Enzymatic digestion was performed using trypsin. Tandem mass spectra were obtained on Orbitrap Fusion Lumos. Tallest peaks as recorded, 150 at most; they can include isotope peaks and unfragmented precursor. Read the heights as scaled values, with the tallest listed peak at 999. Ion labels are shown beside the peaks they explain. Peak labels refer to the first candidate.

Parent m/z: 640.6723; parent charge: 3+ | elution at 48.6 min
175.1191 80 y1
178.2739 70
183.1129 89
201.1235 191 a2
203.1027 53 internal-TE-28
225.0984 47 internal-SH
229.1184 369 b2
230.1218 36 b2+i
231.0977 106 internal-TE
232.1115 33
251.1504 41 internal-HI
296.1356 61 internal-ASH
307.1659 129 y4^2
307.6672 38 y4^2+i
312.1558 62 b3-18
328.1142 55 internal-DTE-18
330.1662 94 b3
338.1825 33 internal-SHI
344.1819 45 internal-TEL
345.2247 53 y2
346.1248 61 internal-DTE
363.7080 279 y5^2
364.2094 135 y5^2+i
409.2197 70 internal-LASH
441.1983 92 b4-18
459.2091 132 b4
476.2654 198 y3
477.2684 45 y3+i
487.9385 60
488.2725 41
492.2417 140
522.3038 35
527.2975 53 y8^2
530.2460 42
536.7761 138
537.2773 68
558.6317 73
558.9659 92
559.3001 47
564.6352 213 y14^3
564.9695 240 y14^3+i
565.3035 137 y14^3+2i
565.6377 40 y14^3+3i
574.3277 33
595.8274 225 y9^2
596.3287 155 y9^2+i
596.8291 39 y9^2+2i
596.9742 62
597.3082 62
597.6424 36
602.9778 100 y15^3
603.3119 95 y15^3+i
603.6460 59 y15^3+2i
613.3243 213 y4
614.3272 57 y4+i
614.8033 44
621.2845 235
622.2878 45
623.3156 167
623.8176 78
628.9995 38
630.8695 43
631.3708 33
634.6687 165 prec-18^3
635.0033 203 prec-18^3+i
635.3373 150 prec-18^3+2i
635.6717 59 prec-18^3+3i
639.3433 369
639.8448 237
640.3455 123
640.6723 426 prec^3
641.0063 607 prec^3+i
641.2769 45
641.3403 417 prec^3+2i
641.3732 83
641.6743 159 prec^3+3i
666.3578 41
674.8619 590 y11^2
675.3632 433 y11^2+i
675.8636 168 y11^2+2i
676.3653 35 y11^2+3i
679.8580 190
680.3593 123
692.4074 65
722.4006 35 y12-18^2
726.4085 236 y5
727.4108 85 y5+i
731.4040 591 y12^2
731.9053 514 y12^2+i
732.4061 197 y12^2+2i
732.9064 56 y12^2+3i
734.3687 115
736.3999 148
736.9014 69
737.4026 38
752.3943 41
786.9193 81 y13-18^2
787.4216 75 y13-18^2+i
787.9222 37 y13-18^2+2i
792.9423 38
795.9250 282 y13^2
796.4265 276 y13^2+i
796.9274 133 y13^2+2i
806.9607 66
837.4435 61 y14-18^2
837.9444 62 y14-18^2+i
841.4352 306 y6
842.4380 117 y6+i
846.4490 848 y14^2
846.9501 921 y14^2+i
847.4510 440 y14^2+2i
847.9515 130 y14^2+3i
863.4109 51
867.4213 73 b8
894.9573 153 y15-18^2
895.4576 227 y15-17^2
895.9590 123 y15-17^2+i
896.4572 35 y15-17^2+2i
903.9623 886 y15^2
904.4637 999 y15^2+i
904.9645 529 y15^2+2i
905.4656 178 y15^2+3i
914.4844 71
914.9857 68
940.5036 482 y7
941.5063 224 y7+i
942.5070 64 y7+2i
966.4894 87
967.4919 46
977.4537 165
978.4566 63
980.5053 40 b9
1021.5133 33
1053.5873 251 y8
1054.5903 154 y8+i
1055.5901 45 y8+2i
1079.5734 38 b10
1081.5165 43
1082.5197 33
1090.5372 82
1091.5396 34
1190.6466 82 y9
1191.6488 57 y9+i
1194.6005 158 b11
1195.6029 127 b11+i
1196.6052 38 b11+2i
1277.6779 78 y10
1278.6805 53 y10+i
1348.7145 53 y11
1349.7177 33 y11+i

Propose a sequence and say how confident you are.
IDTELASHIVDLHMK(ac)R (confidence 90%)